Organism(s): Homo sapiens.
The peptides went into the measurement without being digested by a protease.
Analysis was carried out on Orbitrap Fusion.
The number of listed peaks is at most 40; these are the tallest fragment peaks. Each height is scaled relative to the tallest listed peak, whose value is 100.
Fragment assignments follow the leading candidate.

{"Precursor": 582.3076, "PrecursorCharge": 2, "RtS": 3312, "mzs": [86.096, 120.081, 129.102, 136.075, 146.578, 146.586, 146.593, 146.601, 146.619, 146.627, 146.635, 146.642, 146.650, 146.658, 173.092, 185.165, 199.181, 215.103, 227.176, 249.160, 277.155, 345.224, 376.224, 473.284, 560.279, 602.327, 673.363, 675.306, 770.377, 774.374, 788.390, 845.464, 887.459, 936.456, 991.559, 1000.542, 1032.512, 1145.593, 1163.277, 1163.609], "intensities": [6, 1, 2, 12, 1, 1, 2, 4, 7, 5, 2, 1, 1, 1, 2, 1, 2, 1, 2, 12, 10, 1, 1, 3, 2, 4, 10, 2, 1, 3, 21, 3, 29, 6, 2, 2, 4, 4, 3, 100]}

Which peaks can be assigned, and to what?
y3+: 345.22
y4+: 473.28
y5+: 602.33
y6+: 673.36
y7+: 788.39
y8+: 887.46
y9+: 1000.54
b2+: 277.16
b3+: 376.22
b9+: 1032.51
y7-H2O+: 770.38
a2+: 249.16
precursor+: 1163.61
int. VD: 215.10
immonium L/I: 86.10
immonium Y: 136.08

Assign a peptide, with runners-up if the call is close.
YLVDAEQGRL, probability 0.99

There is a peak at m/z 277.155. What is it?
The peak at m/z 277.155 is assigned to b2+, which represents the first 2 residues (YL), charge 1+.

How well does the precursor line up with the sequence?
The deviation from the calculated m/z of 582.3064 is +2.1 ppm.

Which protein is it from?
ER membrane protein complex subunit 1 (EMC1, Q8N766), residues 672 to 681.

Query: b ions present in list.
b2, b3 and b9.